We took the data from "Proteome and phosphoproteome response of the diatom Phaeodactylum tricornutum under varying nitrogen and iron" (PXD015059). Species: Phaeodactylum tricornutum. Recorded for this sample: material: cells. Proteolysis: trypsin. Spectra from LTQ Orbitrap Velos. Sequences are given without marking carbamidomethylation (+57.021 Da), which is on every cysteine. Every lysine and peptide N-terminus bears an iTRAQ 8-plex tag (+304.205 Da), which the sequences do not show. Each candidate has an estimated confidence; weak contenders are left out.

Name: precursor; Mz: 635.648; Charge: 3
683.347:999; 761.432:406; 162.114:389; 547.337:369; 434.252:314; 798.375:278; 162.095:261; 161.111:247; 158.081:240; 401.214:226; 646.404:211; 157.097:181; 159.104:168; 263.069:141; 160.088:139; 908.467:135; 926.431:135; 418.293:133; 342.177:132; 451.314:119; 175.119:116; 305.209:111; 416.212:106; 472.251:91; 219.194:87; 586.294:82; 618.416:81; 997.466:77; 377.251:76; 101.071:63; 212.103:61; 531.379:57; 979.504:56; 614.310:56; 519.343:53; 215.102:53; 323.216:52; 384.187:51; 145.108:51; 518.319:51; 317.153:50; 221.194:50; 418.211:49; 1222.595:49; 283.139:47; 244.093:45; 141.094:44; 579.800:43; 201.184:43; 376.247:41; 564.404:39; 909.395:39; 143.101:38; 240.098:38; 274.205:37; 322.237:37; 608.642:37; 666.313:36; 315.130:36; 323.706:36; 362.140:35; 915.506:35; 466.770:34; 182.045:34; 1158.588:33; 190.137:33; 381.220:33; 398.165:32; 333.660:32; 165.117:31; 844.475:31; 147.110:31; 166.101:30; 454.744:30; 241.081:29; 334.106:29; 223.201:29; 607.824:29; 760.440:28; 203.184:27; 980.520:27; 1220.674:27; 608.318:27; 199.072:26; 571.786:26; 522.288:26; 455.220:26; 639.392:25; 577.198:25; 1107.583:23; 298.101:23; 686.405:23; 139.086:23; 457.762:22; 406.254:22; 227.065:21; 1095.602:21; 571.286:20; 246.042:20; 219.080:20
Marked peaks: y1+ 175.119, y3+ 401.214, y4+ 472.251, y5+ 586.294, y6+ 683.347, y6++ 342.177, y7+ 798.375, y8+ 926.431, y9+ 997.466, b1+ 434.252, b2+ 547.337, b3+ 646.404, b4+ 761.432, b5+ 908.467, b6+ 979.504, b8+ 1222.595, y3-NH3+ 384.187, y4-NH3+ 455.220, y6-NH3+ 666.313, y6-NH3++ 333.660, y8-NH3+ 909.395, b5-CH4SO+ 844.475, b6-CH4SO+ 915.506, b8-CH4SO+ 1158.588, a1+ 406.254, a2+ 519.343, a3+ 618.416, int. PN 212.103, int. VD 215.102, int. M(+15.99)A 219.080, int. QD 244.093, int. DM(+15.99) 263.069, int. PNA 283.139, int. AQD 315.130, int. DM(+15.99)A 334.106, int. VDM(+15.99) 362.140, int. DPNA 398.165, Imm-Q 101.071
Candidate: ELVDM(+15.99)AQDPNAPER
Reliability: confident
Runners-up: none
Modifications: oxidation on M5
Explained intensity: 55%
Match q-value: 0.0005
Protein match: UDENN domain-containing protein (PHATR_44023, B5Y541)
Organism: Phaeodactylum tricornutum
Precursor neutral mass: 1903.922 Da
Stretches of unproven order: P12-E13